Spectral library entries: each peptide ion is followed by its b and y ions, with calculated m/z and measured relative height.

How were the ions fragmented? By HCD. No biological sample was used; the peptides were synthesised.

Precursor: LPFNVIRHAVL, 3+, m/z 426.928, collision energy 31
132.102 | 63 = y1,
211.144 | 17 = b2,
231.170 | 26 = y2,
420.758 | 9 = b7²⁺,
439.266 | 9 = y4,
461.285 | 14 = y8²⁺,
472.255 | 6 = b4,
489.288 | 57 = b8²⁺,
524.806 | 54 = b9²⁺,
534.819 | 51 = y9²⁺,
571.324 | 6 = b5,
574.340 | 9 = b10²⁺,
583.346 | 100 = y10²⁺,
595.367 | 31 = y5,
708.452 | 49 = y6,
807.520 | 31 = y7,
840.509 | 9 = b7,
921.563 | 80 = y8,
1068.631 | 29 = y9

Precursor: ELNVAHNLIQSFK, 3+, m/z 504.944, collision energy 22
147.113 | 1 = y1,
243.134 | 5 = b2,
255.140 | 3 = y4²⁺,
294.181 | 1 = y2,
311.682 | 3 = y5²⁺,
357.177 | 1 = b3,
368.224 | 1 = y6²⁺,
381.213 | 6 = y3,
493.775 | 13 = y8²⁺,
509.272 | 35 = y4,
529.293 | 100 = y9²⁺,
578.827 | 23 = y10²⁺,
622.356 | 11 = y5,
635.849 | 42 = y11²⁺,
692.391 | 2 = y12²⁺,
849.483 | 3 = y7,
986.542 | 1 = y8

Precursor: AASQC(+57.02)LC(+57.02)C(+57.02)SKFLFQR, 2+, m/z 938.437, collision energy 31
143.081 | 22 = b2,
175.119 | 44 = y1,
230.114 | 6 = b3,
303.178 | 25 = y2,
358.172 | 16 = b4,
450.246 | 69 = y3,
518.203 | 16 = b5,
563.330 | 50 = y4,
623.297 | 6 = y9²⁺,
631.287 | 12 = b6,
679.839 | 6 = y10²⁺,
710.398 | 62 = y5,
759.854 | 38 = y11²⁺,
823.884 | 22 = y12²⁺,
838.493 | 22 = y6,
867.400 | 62 = y13²⁺,
902.918 | 16 = y14²⁺,
925.525 | 44 = y7,
1085.556 | 59 = y8,
1245.587 | 100 = y9,
1313.544 | 12 = b11,
1358.671 | 59 = y10,
1426.628 | 6 = b12,
1518.701 | 44 = y11

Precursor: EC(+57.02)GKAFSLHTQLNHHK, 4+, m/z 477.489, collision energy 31
147.113 | 50 = y1,
211.119 | 4 = y3²⁺,
284.172 | 39 = y2,
290.081 | 9 = b2,
338.846 | 20 = y8³⁺,
376.540 | 6 = y9³⁺,
405.551 | 6 = y10³⁺,
421.231 | 28 = y3,
439.236 | 34 = y7²⁺,
447.213 | 35 = b8²⁺,
478.253 | 100 = y12³⁺,
507.765 | 69 = y8²⁺,
520.951 | 4 = y13³⁺,
535.274 | 25 = y4,
539.958 | 17 = y14³⁺,
564.307 | 15 = y9²⁺,
587.614 | 42 = b15³⁺,
593.302 | 21 = y15³⁺,
607.823 | 41 = y10²⁺,
648.358 | 17 = y5,
681.357 | 24 = y11²⁺,
686.838 | 5 = b12²⁺,
693.302 | 4 = b6,
716.876 | 38 = y12²⁺,
776.416 | 12 = y6,
812.388 | 5 = b14²⁺,
877.464 | 25 = y7,
1014.523 | 5 = y8

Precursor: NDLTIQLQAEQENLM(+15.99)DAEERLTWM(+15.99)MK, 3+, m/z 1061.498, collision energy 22
230.077 | 17 = b2,
343.161 | 28 = b3,
444.209 | 28 = b4,
557.293 | 11 = b5,
685.352 | 16 = b6,
786.846 | 4 = y12²⁺,
798.436 | 18 = b7,
900.410 | 11 = y14²⁺,
926.494 | 8 = b8,
964.931 | 6 = y15²⁺,
997.531 | 8 = b9,
1028.960 | 15 = y16²⁺,
1093.482 | 29 = y17²⁺,
1129.000 | 60 = y18²⁺,
1193.030 | 59 = y19²⁺,
1249.572 | 70 = y20²⁺,
1310.623 | 5 = y10,
1313.601 | 100 = y21²⁺,
1370.143 | 45 = y22²⁺,
1420.667 | 44 = y23²⁺,
1477.209 | 4 = y24²⁺

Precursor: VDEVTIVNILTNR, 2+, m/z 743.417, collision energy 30
175.119 | 2 = y1,
215.103 | 35 = b2,
289.162 | 5 = y2,
344.145 | 77 = b3,
390.210 | 21 = y3,
443.214 | 8 = b4,
503.294 | 23 = y4,
544.261 | 7 = b5,
616.378 | 10 = y5,
657.345 | 6 = b6,
730.421 | 53 = y6,
829.489 | 86 = y7,
942.573 | 44 = y8,
1043.621 | 100 = y9,
1142.689 | 18 = y10,
1271.732 | 4 = y11